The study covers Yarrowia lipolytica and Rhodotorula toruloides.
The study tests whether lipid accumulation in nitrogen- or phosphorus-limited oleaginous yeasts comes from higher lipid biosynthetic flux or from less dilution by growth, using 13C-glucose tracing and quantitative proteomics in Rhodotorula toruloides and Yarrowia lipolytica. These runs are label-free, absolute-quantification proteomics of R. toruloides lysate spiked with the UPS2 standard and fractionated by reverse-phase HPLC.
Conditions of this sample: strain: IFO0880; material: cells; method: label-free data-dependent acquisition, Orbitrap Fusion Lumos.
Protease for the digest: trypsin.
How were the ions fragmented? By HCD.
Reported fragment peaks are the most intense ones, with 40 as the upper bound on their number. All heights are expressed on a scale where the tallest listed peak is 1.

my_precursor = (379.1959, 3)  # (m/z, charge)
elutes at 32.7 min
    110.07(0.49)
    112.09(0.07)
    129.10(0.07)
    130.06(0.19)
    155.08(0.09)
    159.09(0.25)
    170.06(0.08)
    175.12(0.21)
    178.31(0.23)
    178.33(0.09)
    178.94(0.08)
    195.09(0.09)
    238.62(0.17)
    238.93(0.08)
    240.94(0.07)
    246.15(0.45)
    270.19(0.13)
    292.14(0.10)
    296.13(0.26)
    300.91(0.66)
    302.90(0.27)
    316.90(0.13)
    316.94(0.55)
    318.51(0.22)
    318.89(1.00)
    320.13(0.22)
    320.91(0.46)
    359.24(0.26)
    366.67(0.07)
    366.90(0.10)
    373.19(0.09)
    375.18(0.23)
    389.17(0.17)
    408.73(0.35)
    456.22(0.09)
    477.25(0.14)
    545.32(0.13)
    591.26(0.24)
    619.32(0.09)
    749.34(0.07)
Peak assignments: y1 +R (175.12) | y2 +A (246.15) | y3 +L (359.24) | y4 +W (545.32) | y6^2 +RD (408.73) | y7^2 +H (477.25) | y7^3 (318.51) | b3 +[-17.0265]-QAH (320.13) | b4^2 +R (238.62) | b5 +D (591.26) | b5^2 (296.13) | b6^2 +W (389.17) | a2 (155.08) | a3 (292.14) | parent-18^3 (373.19) | immonium H (110.07) | immonium R-17 (112.09) | immonium W (159.09)
Match: [-17.0265]-QAHRDWLAR (near certain, 99%)
PTMs: cyclisation to pyroglutamate on the N-terminus; Monoisotopic mass: 1134.5683 Da; Bond coverage: 7 of 8; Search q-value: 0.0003; Observed mass: 1134.566 Da; Order not shown by the fragments: Q1-A2